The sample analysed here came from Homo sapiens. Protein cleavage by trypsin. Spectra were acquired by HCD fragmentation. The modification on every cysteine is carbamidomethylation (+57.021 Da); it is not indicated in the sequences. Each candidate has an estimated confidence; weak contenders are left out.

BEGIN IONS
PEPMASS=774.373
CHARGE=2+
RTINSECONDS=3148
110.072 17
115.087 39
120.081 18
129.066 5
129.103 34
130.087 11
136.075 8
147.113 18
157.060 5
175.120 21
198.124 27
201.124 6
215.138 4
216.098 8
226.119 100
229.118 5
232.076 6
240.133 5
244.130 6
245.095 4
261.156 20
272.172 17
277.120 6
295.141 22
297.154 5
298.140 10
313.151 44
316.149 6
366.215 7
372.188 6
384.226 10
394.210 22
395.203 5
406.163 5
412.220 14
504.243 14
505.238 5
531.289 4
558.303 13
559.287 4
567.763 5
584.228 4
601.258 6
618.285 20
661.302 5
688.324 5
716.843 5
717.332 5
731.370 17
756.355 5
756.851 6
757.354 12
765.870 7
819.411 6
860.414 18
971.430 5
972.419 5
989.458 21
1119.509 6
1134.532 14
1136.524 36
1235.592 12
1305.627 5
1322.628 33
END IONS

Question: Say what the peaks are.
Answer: {"120.08": "immonium F", "129.10": "y1-H2O+", "130.09": "y1-NH3+", "147.11": "y1+", "198.12": "a2+", "216.10": "internal QS", "226.12": "b2+", "244.13": "y2-NH3+", "261.16": "y2+", "277.12": "internal FE", "295.14": "b3-H2O+", "313.15": "b3+", "372.19": "y3-H2O+", "384.23": "a4+", "394.21": "b4-H2O+", "406.16": "internal FEE", "412.22": "b4+", "504.24": "y4+", "559.29": "b5+", "601.26": "y5-NH3+", "618.29": "y5+", "716.84": "y12-H2O++", "717.33": "y12-NH3++", "731.37": "y6+", "860.41": "y7+", "989.46": "y8+", "1136.52": "y9+", "1235.59": "y10+", "1322.63": "y11+"}

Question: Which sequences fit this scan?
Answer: PQSVFEELNNENK (0.99)

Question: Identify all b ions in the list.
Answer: b2, b3, b4 and b5.

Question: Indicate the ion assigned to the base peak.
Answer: m/z 226.119 represents b2+, namely the first 2 residues (PQ), charge 1+.

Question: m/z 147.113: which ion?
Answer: Ion y1+ is the peak at m/z 147.113: the last residue (K), charge 1+.

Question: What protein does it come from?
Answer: Golgin subfamily A member 8N (GOLGA8N, F8WBI6), residues 370 to 382; it is shared, with other genes numbering 3.